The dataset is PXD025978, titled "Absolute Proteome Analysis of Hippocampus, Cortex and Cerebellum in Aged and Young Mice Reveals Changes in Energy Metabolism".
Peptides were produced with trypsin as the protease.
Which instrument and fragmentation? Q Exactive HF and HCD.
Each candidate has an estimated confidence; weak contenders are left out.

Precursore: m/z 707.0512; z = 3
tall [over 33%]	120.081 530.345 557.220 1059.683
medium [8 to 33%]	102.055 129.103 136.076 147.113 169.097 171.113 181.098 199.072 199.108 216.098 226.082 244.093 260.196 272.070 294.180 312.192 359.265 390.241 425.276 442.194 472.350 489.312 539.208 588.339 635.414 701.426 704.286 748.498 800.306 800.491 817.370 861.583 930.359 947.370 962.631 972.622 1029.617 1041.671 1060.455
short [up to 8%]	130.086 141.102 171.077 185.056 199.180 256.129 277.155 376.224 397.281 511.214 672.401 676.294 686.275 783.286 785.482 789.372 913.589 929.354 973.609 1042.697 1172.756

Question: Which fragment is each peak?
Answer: 102.055 is E immonium | 120.081 is F immonium | 129.103 is y1-H2O | 130.086 is y1-NH3 | 136.076 is Y immonium | 141.102 is internal PA-CO | 147.113 is y1 | 169.097 is internal PA | 171.113 is internal PT-CO | 181.098 is internal PT-H2O | 199.108 is internal PT | 216.098 is a2 | 226.082 is b2-H2O | 244.093 is b2 | 256.129 is internal PAS | 260.196 is y2 | 277.155 is internal IY | 294.180 is internal LPT-H2O | 312.192 is internal LPT | 359.265 is y3 | 376.224 is internal YIV | 390.241 is internal LIY | 425.276 is internal LPTL | 442.194 is internal PASAD | 472.350 is y4 | 530.345 is y9++ | 557.220 is internal PASADD | 588.339 is internal PTLIY | 635.414 is y5 | 701.426 is internal PTLIYI | 748.498 is y6 | 783.286 is b8-NH3 | 800.306 is b8 | 861.583 is y7 | 947.370 is b9 | 962.631 is y8 | 1041.671 is y9-H2O | 1059.683 is y9 | 1060.455 is b10 | 1172.756 is y10

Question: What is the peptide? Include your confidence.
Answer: NEPASADDFLPTLIYIVLK (prob. 0.99)

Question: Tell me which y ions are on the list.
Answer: y1, y2, y3, y4, y5, y6, y7, y8, y9 and y10.

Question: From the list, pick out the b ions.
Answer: b2, b8, b9 and b10.